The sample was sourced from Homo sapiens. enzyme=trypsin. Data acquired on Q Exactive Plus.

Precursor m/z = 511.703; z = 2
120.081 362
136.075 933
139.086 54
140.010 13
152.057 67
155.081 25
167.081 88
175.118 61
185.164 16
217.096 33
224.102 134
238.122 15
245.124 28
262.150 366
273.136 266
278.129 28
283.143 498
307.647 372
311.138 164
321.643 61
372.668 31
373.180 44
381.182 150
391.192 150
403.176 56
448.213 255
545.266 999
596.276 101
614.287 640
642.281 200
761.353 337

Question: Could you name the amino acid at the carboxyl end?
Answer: R, that is, arginine.

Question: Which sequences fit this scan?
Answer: YFS[+79.9663]PGESR
Chance of being right: 0.99

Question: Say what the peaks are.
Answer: 120.08 imm. F | 136.08 imm. Y | 155.08 int(PG) | 175.12 y1 | 245.12 y2-NH3 | 262.15 y2 | 273.14 y5^2+ | 283.14 a2 | 307.65 y6-H3PO4^2+ | 311.14 b2 | 373.18 y3-H2O | 381.18 y7-H3PO4^2+ | 391.19 y3 | 448.21 y4 | 545.27 y5 | 614.29 y6-H3PO4 | 761.35 y7-H3PO4

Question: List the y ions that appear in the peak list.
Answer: y1, y2, y3, y4 and y5.

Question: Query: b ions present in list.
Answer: b2.

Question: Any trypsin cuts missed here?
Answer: None.

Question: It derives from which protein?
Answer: Supervillin (SVIL, O95425), residues 642 to 649.